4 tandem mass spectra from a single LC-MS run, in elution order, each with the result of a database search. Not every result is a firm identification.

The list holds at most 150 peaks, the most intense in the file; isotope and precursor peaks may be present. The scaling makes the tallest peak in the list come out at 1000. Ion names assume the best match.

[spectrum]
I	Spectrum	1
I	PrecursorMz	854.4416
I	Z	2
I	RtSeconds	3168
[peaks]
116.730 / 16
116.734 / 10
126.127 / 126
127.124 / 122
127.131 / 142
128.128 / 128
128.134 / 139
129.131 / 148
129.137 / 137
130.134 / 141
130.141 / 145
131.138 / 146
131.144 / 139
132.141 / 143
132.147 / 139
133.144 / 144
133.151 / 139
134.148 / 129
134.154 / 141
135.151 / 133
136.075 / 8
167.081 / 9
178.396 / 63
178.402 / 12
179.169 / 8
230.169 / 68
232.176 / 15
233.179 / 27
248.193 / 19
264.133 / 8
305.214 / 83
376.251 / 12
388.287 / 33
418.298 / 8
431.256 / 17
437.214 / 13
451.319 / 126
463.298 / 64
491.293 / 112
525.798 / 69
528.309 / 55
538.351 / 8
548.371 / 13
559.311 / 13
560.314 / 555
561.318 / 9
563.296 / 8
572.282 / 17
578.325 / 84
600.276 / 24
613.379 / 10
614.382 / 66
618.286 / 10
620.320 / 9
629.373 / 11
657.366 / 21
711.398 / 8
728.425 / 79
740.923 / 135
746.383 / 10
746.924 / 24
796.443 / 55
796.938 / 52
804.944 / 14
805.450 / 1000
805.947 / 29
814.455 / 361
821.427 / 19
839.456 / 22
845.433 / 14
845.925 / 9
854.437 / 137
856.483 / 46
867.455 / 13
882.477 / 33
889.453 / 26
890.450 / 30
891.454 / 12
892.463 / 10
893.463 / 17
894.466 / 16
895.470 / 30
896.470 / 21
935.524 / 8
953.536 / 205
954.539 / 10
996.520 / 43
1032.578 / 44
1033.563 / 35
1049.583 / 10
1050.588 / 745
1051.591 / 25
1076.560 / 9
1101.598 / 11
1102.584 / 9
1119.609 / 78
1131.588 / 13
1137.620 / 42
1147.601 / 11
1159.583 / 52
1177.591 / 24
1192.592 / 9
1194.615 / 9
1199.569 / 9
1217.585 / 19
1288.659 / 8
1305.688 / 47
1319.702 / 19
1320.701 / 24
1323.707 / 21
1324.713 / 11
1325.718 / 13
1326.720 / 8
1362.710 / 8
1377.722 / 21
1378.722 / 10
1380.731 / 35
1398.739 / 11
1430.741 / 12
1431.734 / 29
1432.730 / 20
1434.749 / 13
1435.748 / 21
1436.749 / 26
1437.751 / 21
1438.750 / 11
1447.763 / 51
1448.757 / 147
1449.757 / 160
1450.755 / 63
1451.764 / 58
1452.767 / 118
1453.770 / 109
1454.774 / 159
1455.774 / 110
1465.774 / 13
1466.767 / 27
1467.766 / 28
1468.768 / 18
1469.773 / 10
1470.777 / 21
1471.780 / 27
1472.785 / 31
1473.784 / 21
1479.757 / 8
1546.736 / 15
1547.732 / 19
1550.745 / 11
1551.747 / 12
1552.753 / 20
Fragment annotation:
451.32 → y1
614.38 → y2
728.43 → y3
856.48 → y4
953.54 → y5
1050.59 → y6
525.80 → y6++
1217.59 → y7
491.29 → b1
711.40 → y3-NH3
839.46 → y4-NH3
1033.56 → y6-NH3
1119.61 → y7-H3PO4
1199.57 → y7-H2O
560.31 → b2-H3PO4
657.37 → b3-H3PO4
882.48 → b5-H3PO4
996.52 → b6-H3PO4
1159.58 → b7-H3PO4
463.30 → a1
805.45 → precursor-H3PO4++
845.43 → precursor-H2O++
854.44 → precursor++
437.21 → int(PPQN)
600.28 → int(PPQNY)
136.08 → Y immonium
305.21 → intact tag
126.13 → reporter ion
127.12 → reporter ion
127.13 → reporter ion
128.13 → reporter ion
128.13 → reporter ion
129.13 → reporter ion
129.14 → reporter ion
130.13 → reporter ion
130.14 → reporter ion
131.14 → reporter ion
131.14 → reporter ion
132.14 → reporter ion
132.15 → reporter ion
133.14 → reporter ion
133.15 → reporter ion
134.15 → reporter ion
134.15 → reporter ion
135.15 → reporter ion
561.32 → b2-H3PO4 isotope
805.95 → precursor-H3PO4++ isotope
954.54 → y5 isotope
1051.59 → y6 isotope
Interpretation: (tmtpro)-WS(ph)PPQNYK(tmtpro) (confident, 99%)
Modified residues: a TMTpro tag on the N-terminus, phosphorylation on S2 and a TMTpro tag on K8
Formula: C64[13C]14H117N14[15N]4O22P
Cleavages seen: 7 of 7
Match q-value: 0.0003

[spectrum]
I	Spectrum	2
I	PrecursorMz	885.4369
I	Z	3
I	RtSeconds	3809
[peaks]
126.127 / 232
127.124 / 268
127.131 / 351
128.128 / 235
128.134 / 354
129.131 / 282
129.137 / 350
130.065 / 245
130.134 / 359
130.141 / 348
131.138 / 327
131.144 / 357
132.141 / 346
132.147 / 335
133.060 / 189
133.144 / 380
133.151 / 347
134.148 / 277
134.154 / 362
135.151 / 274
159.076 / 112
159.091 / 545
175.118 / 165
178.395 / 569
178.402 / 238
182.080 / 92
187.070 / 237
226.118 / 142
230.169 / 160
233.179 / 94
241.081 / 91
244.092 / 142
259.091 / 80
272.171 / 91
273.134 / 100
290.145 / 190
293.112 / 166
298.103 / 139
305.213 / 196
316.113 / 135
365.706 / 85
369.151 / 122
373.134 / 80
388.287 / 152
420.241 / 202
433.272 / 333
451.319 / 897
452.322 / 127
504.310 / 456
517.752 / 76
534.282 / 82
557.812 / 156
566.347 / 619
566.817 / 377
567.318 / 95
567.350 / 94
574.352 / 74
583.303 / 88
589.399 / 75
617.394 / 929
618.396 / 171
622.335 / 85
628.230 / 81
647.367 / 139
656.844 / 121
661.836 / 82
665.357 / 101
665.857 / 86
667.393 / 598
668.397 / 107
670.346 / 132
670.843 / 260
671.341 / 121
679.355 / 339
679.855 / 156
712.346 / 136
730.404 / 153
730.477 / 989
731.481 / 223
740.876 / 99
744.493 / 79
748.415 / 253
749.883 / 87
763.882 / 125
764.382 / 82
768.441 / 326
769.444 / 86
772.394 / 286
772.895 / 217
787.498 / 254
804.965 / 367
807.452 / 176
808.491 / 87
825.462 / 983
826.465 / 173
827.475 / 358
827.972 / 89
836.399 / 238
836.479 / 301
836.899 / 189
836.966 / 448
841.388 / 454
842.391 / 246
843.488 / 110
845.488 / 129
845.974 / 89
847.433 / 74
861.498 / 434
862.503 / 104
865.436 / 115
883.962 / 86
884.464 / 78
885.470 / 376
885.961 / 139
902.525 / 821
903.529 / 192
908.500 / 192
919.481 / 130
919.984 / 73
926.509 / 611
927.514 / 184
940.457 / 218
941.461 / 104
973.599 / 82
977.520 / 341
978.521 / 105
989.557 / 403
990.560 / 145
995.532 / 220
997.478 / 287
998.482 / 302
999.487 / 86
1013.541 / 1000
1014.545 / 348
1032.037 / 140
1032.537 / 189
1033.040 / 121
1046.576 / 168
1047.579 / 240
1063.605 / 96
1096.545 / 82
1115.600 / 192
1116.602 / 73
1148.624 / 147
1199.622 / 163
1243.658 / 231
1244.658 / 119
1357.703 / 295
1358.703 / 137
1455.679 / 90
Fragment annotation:
451.32 → y1
566.35 → y2
667.39 → y3
768.44 → y4
825.46 → y5
926.51 → y6
1013.54 → y7
1199.62 → y8
433.27 → b1
504.31 → b2
617.39 → b3
730.48 → b4
787.50 → b5
902.53 → b6
989.56 → b7
1046.58 → b8
1455.68 → b11
807.45 → y5-H2O
908.50 → y6-H2O
995.53 → y7-H2O
1115.60 → b9-H3PO4
1243.66 → b10-H3PO4
1357.70 → b11-H3PO4
589.40 → a3
159.08 → int(TG)
159.09 → W immonium
305.21 → intact tag
126.13 → reporter ion
127.12 → reporter ion
127.13 → reporter ion
128.13 → reporter ion
128.13 → reporter ion
129.13 → reporter ion
129.14 → reporter ion
130.13 → reporter ion
130.14 → reporter ion
131.14 → reporter ion
131.14 → reporter ion
132.14 → reporter ion
132.15 → reporter ion
133.14 → reporter ion
133.15 → reporter ion
134.15 → reporter ion
134.15 → reporter ion
135.15 → reporter ion
452.32 → y1 isotope
567.35 → y2 isotope
618.40 → b3 isotope
668.40 → y3 isotope
731.48 → b4 isotope
769.44 → y4 isotope
826.47 → y5 isotope
903.53 → b6 isotope
927.51 → y6 isotope
990.56 → b7 isotope
1014.55 → y7 isotope
1116.60 → b9-H3PO4 isotope
1244.66 → b10-H3PO4 isotope
1358.70 → b11-H3PO4 isotope
Interpretation: (tmtpro)-QALLGDSGS(ph)QNWSTGTTDK(tmtpro) (confident, 98%)
Modified residues: a TMTpro tag on the N-terminus, phosphorylation on S9 and a TMTpro tag on K19
Formula: C97[13C]14H179N26[15N]4O42P
Cleavages seen: 16 of 18
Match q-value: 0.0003

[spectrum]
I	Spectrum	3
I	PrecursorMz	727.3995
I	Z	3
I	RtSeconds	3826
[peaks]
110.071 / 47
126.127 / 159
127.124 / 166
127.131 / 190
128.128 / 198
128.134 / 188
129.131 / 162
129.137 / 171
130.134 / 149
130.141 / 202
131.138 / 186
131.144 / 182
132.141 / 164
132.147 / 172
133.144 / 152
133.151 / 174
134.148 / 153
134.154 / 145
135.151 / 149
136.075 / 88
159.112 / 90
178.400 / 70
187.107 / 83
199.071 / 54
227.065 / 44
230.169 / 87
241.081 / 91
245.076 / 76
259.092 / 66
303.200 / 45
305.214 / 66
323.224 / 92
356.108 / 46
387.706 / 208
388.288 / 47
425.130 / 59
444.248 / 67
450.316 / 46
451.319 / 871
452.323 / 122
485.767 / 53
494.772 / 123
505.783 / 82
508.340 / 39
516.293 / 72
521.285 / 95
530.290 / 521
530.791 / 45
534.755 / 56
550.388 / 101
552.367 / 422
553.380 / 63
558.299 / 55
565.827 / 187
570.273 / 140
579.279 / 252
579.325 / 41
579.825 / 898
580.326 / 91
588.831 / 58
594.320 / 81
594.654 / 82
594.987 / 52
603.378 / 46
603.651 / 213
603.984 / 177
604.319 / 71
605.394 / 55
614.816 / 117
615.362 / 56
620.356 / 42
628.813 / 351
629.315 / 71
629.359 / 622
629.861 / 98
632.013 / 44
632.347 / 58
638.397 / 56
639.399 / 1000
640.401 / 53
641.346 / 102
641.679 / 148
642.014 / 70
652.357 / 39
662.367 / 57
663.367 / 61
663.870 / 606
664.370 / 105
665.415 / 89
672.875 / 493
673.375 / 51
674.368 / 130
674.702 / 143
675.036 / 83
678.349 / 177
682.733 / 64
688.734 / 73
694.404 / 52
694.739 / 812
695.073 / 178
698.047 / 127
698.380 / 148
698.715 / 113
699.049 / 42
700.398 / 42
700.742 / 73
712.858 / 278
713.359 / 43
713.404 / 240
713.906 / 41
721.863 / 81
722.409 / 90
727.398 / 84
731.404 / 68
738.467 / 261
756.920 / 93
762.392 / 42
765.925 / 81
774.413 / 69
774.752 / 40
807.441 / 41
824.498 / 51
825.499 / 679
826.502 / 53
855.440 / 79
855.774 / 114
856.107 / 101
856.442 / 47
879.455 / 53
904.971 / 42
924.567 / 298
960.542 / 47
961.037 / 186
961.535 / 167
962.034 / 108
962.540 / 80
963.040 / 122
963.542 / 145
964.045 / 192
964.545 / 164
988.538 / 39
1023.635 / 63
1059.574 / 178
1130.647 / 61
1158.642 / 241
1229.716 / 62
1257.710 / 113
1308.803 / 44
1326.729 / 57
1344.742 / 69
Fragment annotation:
451.32 → y1
552.37 → y2
639.40 → y3
738.47 → y4
825.50 → y5
924.57 → y6
1023.64 → y7
1308.80 → y10
579.28 → b7++
628.81 → b8++
678.35 → b9++
721.86 → b10++
774.41 → b4-H3PO4
387.71 → b4-H3PO4++
444.25 → b5-H3PO4++
988.54 → b6-H3PO4
494.77 → b6-H3PO4++
534.76 → b6-H2O++
1059.57 → b7-H3PO4
530.29 → b7-H3PO4++
570.27 → b7-H2O++
1158.64 → b8-H3PO4
579.83 → b8-H3PO4++
1257.71 → b9-H3PO4
629.36 → b9-H3PO4++
1344.74 → b10-H3PO4
672.88 → b10-H3PO4++
712.86 → b10-H2O++
722.41 → b11-H3PO4++
762.39 → b11-H2O++
765.93 → b12-H3PO4++
694.74 → precursor-H3PO4+++
727.40 → precursor+++
159.11 → int(VS-CO)
187.11 → int(VS)
227.07 → int(ED-H2O)
245.08 → int(ED)
305.21 → intact tag
126.13 → reporter ion
127.12 → reporter ion
127.13 → reporter ion
128.13 → reporter ion
128.13 → reporter ion
129.13 → reporter ion
129.14 → reporter ion
130.13 → reporter ion
130.14 → reporter ion
131.14 → reporter ion
131.14 → reporter ion
132.14 → reporter ion
132.15 → reporter ion
133.14 → reporter ion
133.15 → reporter ion
134.15 → reporter ion
134.15 → reporter ion
135.15 → reporter ion
452.32 → y1 isotope
530.79 → b7-H3PO4++ isotope
580.33 → b8-H3PO4++ isotope
629.32 → b8++ isotope
629.86 → b9-H3PO4++ isotope
640.40 → y3 isotope
673.38 → b10-H3PO4++ isotope
695.07 → precursor-H3PO4+++ isotope
713.36 → b10-H2O++ isotope
826.50 → y5 isotope
Interpretation: (tmtpro)-S(ph)REDLTAVVSVSTK(tmtpro) (confident, 99%)
Modified residues: a TMTpro tag on the N-terminus, phosphorylation on S1 and a TMTpro tag on K14
Formula: C78[13C]14H161N20[15N]4O33P
Cleavages seen: 8 of 13
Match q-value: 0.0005

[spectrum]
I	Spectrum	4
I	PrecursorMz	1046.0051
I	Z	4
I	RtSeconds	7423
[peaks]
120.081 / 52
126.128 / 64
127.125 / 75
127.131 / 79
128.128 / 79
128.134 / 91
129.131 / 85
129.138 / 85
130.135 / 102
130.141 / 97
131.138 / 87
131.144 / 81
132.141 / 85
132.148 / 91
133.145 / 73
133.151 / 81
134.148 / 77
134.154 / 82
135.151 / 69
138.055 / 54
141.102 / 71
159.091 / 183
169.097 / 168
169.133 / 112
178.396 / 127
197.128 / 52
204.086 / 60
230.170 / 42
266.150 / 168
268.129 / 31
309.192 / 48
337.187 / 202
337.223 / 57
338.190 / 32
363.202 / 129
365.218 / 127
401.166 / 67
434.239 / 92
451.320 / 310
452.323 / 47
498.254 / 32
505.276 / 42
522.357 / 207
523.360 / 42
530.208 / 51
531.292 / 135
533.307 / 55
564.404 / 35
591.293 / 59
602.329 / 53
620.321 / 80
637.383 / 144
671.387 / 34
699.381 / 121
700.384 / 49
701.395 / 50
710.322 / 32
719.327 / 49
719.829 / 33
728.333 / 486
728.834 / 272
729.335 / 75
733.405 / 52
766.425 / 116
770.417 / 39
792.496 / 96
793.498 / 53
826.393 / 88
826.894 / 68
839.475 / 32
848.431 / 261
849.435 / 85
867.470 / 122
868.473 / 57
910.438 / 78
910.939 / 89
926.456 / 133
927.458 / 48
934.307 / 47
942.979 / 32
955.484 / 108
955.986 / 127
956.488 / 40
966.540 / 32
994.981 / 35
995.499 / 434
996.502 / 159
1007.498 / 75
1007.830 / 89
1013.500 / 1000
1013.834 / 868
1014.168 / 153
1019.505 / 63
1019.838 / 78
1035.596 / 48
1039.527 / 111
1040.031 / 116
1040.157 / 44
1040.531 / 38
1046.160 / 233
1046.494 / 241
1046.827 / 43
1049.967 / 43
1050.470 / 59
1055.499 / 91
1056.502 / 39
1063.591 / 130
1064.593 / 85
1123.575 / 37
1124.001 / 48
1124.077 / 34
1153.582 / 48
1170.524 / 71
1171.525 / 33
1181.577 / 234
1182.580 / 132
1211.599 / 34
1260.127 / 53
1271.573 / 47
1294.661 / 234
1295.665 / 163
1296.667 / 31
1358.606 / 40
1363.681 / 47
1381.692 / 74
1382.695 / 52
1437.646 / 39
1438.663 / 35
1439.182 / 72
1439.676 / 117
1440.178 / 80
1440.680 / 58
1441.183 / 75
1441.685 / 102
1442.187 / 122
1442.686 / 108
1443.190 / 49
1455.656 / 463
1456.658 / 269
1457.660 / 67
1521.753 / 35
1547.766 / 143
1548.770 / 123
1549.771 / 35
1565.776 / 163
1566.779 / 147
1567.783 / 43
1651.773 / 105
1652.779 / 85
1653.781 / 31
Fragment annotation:
451.32 → y1
522.36 → y2
637.38 → y3
766.43 → y4
926.46 → y5
1055.50 → y6
1170.52 → y7
1271.57 → y8
1358.61 → y9
1455.66 → y10
728.33 → y10++
1651.77 → y12
826.39 → y12++
910.44 → y14++
620.32 → b3
733.41 → b4
848.43 → b5
995.50 → b6
1181.58 → b7
1294.66 → b8
1381.69 → b9
1437.65 → y10-H2O
719.33 → y10-H2O++
1363.68 → b9-H2O
1565.78 → b11-H3PO4
1153.58 → a7
141.10 → int(PA-CO)
169.10 → int(PA)
169.13 → int(PV-CO)
197.13 → int(PV)
266.15 → int(PPA)
337.19 → int(PAPA)
363.20 → int(PPPA)
365.22 → int(PAPV)
401.17 → int(PSTD)
434.24 → int(PPAPA)
505.28 → int(PAPAPA)
530.21 → int(PSTDE)
531.29 → int(PPPAPA)
533.31 → int(PAPAPV)
120.08 → F immonium
159.09 → W immonium
126.13 → reporter ion
127.13 → reporter ion
127.13 → reporter ion
128.13 → reporter ion
128.13 → reporter ion
129.13 → reporter ion
129.14 → reporter ion
130.14 → reporter ion
130.14 → reporter ion
131.14 → reporter ion
131.14 → reporter ion
132.14 → reporter ion
132.15 → reporter ion
133.15 → reporter ion
133.15 → reporter ion
134.15 → reporter ion
134.15 → reporter ion
135.15 → reporter ion
338.19 → int(PAPA) isotope
452.32 → y1 isotope
523.36 → y2 isotope
719.83 → y10-H2O++ isotope
728.83 → y10++ isotope
729.34 → y10++ 2nd isotope
826.89 → y12++ isotope
849.44 → b5 isotope
910.94 → y14++ isotope
927.46 → y5 isotope
996.50 → b6 isotope
1056.50 → y6 isotope
1171.53 → y7 isotope
1182.58 → b7 isotope
1295.67 → b8 isotope
1296.67 → b8 2nd isotope
1382.70 → b9 isotope
1456.66 → y10 isotope
1457.66 → y10 2nd isotope
1566.78 → b11-H3PO4 isotope
1567.78 → b11-H3PO4 2nd isotope
1652.78 → y12 isotope
1653.78 → y12 2nd isotope
Interpretation: (tmtpro)-AEDLDFWLSTT(ph)PPPAPAPAPAPVPSTDEC(cam)EDAK(tmtpro) (leaning, 70%); alternatively (tmtpro)-AEDLDFWLST(ph)TPPPAPAPAPAPVPSTDEC(cam)EDAK(tmtpro) (doubtful, 25%)

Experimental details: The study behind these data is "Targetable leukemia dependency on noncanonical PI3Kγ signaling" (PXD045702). Organism(s): Homo sapiens. The study examines the dependency of acute leukemia cells on noncanonical PI3Kγ signaling, including PAK1 as a substrate, and the effects of the PI3Kγ inhibitor eganelisib. These runs are two injections of one TMTpro-18plex multiplexed phosphopeptide-enriched sample, so the conditions are mixed within each run. Recorded for this sample: extract: phosphopeptide enrichment (Fe-NTA). Proteolysis was carried out with trypsin. Acquisition: HCD on Orbitrap Fusion Lumos.